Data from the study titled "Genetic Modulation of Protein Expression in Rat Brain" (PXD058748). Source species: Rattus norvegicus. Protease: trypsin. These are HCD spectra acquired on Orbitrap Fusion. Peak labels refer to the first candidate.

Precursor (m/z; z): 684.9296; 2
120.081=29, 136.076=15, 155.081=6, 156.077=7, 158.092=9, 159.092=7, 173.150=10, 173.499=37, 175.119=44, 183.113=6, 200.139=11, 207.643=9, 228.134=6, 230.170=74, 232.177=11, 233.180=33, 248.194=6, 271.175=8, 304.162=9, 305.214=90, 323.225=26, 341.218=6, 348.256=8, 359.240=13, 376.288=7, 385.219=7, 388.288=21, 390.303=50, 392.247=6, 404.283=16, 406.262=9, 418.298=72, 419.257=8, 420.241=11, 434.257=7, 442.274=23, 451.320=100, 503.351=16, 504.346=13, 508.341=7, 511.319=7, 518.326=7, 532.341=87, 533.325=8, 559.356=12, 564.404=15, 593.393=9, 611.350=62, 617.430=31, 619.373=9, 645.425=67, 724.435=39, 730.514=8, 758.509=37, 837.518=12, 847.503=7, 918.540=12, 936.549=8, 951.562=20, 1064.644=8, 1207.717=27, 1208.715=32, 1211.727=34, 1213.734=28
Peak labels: 451.320 -> y1 | 305.214 -> cleaved tag | 532.341 -> b2 | 418.298 -> b1 | 645.425 -> b3 | 390.303 -> a1 | 724.435 -> y4 | 617.430 -> a3 | 951.562 -> y6 | 504.346 -> a2 | 918.540 -> b6 | 837.518 -> y5 | 593.393 -> y3 | 847.503 -> b5
Top hit: [TMTpro]-LNIMAAK[TMTpro]
Reliability: 99%
Close rivals: none found
Mods: a TMTpro tag on the N-terminus and a TMTpro tag on K7 | Chemical formula: C49[13C]14H111N11[15N]4O15S | Calculated monoisotopic mass: 1367.8456 Da | Error: -0.7 ppm | Share of listed intensity explained: 42% | Bond coverage: 6 of 6 | Precursor neutral mass: 1367.845 Da | Order not fixed by the main ion series: none